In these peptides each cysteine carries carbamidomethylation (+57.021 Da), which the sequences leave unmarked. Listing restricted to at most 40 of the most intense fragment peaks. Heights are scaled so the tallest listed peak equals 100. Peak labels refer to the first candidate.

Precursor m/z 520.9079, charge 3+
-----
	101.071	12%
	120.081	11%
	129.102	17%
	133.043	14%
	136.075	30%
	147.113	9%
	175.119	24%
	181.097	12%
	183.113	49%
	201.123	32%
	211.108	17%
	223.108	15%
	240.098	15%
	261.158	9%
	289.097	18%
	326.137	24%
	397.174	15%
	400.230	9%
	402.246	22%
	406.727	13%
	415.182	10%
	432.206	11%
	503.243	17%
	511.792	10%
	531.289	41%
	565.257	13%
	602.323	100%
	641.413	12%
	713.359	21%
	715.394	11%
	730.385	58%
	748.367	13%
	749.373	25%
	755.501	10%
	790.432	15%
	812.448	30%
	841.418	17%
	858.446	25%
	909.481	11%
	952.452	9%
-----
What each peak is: y1 (175.119); y3 (402.246); y4 (531.289); y5 (602.323); y6 (730.385); y7 (858.446); b4 (415.182); y6-NH3 (713.359); y7-NH3 (841.418); y9-NH3²⁺ (565.257); b2-H2O (211.108); b3-H2O (326.137); b4-H2O (397.174); a2 (201.123); internal-CQ (289.097); imm. Q (101.071); imm. C(cam) (133.043)
Sequences that fit:
- EVDACQQQAENLR: very high
Modified residues: only the fixed ones
Elemental formula: C61H101N21O25S
Calculated mass: 1559.6998 Da
Share of listed intensity explained: 56%
Cleavages seen: 7 of 12
Taxon: Toxoplasma gondii
Order taken from the database: E1-A4, C5-Q6, N11-L12

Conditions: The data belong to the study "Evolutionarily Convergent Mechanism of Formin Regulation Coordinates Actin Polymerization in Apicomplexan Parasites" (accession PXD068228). Origin (species): Toxoplasma gondii ME49. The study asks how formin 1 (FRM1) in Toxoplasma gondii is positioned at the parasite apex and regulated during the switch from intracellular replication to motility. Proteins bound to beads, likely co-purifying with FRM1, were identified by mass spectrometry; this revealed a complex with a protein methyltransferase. The sample: strain: ME49; extract: in-gel tryptic digest. Cleaved with trypsin. The mass spectrometer used for acquisition was Orbitrap Eclipse.